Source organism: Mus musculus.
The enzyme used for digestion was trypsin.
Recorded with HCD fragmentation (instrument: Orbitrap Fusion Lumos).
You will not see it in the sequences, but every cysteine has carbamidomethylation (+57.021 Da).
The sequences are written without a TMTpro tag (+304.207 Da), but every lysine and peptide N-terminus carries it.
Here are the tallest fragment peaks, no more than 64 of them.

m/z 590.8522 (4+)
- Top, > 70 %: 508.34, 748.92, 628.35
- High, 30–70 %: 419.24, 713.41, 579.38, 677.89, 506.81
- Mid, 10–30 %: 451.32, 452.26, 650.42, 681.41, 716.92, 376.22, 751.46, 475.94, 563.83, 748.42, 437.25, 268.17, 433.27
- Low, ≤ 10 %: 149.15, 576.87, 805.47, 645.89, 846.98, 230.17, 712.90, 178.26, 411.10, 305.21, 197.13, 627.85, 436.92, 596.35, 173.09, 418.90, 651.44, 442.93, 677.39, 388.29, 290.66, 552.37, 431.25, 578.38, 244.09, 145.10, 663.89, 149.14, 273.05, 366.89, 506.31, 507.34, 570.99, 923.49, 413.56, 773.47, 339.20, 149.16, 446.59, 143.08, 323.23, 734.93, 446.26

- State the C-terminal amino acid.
  K, lysine.

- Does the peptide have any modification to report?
  Yes. On the peptide: oxidation on M2.

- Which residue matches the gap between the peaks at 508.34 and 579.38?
  Difference 71.04, in line with alanine (A) (residue mass 71.04).

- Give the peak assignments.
  y1 +K 451.32, y2 +G 508.34, y3 +A 579.38, y4 +A 650.42, y5 +T 751.46, b1 +Q 433.27, b3(2+) +M[Oxidation]K 506.81, b4(2+) +N 563.83, b5(2+) +E 628.35, b6(2+) +V 677.89, b7(2+) +A 713.41, b8(2+) +A 748.92, b9(2+) +L 805.47, b10-18(2+) 846.98, int(AA) 143.08, int(TA-28) 145.10, int(TA) 173.09, int(NE) 244.09, tag ion 305.21

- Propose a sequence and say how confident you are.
  - QM[Oxidation]KNEVAALTAAGK (prob. 99%)

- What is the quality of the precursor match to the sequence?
  Referenced to the computed m/z of 590.8502, the error is +3.5 ppm.